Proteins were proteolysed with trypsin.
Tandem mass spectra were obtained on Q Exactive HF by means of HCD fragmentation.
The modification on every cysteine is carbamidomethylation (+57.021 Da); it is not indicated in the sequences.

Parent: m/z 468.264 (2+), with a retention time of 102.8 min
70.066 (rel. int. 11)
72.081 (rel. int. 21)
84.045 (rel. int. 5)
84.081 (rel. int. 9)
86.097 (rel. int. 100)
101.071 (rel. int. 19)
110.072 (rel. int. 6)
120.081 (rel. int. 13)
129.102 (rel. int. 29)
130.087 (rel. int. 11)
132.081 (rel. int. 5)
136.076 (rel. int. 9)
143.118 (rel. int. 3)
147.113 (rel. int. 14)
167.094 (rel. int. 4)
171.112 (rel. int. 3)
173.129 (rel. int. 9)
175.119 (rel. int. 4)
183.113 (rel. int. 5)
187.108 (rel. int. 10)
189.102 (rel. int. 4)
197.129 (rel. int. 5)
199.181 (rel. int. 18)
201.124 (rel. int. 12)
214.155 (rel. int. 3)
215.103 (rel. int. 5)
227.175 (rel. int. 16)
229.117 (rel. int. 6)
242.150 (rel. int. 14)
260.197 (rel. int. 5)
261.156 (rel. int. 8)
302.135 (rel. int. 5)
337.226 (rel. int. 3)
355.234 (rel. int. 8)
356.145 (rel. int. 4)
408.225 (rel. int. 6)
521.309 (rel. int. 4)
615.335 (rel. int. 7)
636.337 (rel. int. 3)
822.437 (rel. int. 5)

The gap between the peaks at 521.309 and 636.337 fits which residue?
Measured gap 115.028 versus residue mass 115.027: a match to aspartate (D).

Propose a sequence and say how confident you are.
ISVDIFNK [near certain]

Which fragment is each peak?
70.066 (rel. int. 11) n/a
72.081 (rel. int. 21) imm. V
84.045 (rel. int. 5) n/a
84.081 (rel. int. 9) imm. K-NH3
86.097 (rel. int. 100) imm. L/I
101.071 (rel. int. 19) n/a
110.072 (rel. int. 6) n/a
120.081 (rel. int. 13) imm. F
129.102 (rel. int. 29) y1-H2O+
130.087 (rel. int. 11) y1-NH3+
132.081 (rel. int. 5) n/a
136.076 (rel. int. 9) n/a
143.118 (rel. int. 3) n/a
147.113 (rel. int. 14) y1+
167.094 (rel. int. 4) n/a
171.112 (rel. int. 3) n/a
173.129 (rel. int. 9) a2+
175.119 (rel. int. 4) n/a
183.113 (rel. int. 5) b2-H2O+
187.108 (rel. int. 10) internal SV
189.102 (rel. int. 4) n/a
197.129 (rel. int. 5) n/a
199.181 (rel. int. 18) n/a
201.124 (rel. int. 12) b2+
214.155 (rel. int. 3) n/a
215.103 (rel. int. 5) internal VD
227.175 (rel. int. 16) n/a
229.117 (rel. int. 6) internal DI
242.150 (rel. int. 14) n/a
260.197 (rel. int. 5) n/a
261.156 (rel. int. 8) y2+
302.135 (rel. int. 5) internal SVD
337.226 (rel. int. 3) n/a
355.234 (rel. int. 8) n/a
356.145 (rel. int. 4) n/a
408.225 (rel. int. 6) y3+
521.309 (rel. int. 4) y4+
615.335 (rel. int. 7) n/a
636.337 (rel. int. 3) y5+
822.437 (rel. int. 5) y7+

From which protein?
Papilin (mlt-11, B9WRT9, Caenorhabditis elegans), residues 2586 to 2593.